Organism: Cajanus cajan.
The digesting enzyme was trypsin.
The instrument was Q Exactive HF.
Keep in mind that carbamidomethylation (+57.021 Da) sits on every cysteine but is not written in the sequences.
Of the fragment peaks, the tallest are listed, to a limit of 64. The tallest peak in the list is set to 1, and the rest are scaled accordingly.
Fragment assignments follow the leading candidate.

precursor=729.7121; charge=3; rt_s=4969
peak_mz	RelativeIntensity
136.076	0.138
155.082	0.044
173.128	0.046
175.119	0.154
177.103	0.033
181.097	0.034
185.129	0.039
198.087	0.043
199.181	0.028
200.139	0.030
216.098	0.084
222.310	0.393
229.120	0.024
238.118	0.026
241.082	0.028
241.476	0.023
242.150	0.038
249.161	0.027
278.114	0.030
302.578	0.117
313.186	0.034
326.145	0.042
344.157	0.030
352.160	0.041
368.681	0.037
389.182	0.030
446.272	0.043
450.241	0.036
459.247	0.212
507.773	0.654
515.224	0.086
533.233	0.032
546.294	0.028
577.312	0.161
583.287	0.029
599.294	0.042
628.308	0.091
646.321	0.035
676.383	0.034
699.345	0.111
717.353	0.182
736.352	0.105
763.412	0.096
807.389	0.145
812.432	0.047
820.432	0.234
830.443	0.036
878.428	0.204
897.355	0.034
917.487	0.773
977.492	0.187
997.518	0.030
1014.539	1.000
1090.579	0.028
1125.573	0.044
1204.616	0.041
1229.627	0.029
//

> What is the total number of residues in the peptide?
22 amino acid residues.

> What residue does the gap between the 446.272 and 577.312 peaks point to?
Observed difference: 131.040. Matching residue: methionine (M). Residue mass: 131.040.

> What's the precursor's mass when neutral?
2186.114 Da [(m/z − 1.00728) × 3].

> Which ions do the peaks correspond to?
175.119 = y1 +R, 446.272 = y4 +GTL, 577.312 = y5 +M, 676.383 = y6 +V, 763.412 = y7 +S, 820.432 = y8 +G, 917.487 = y9 +P, 459.247 = y9(2+), 1014.539 = y10 +P, 507.773 = y10(2+), 1229.627 = y12 +SQ, 533.233 = b6, 646.321 = b7 +L, 717.353 = b8 +A, 830.443 = b9 +I, 450.241 = y9-18(2+), 997.518 = y10-17, 1125.573 = y11-17, 352.160 = b5-18, 515.224 = b6-18, 628.308 = b7-18, 699.345 = b8-18, 812.432 = b9-18, 155.082 = int. GP, 185.129 = int. LA, 198.087 = int. QS-18, 216.098 = int. QS, 242.150 = int. IQ, 313.186 = int. AIQ, 326.145 = int. QSQ-18, 344.157 = int. QSQ, 389.182 = int. VMGT, 546.294 = int. PTYLA, 136.076 = immonium Y

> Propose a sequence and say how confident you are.
GGGPTYLAIQSQPPGSVMGTLR
Estimated probability: 99%
Runners-up: nothing close
Likely co-fragmented peptide: FGQEEETYNIVAAHGYFGR (3+, m/z 730.01): 599.294 = y5, 736.352 = y6, 807.389 = y7, 878.428 = y8, 977.492 = y9, 1090.579 = y10, 1204.616 = y11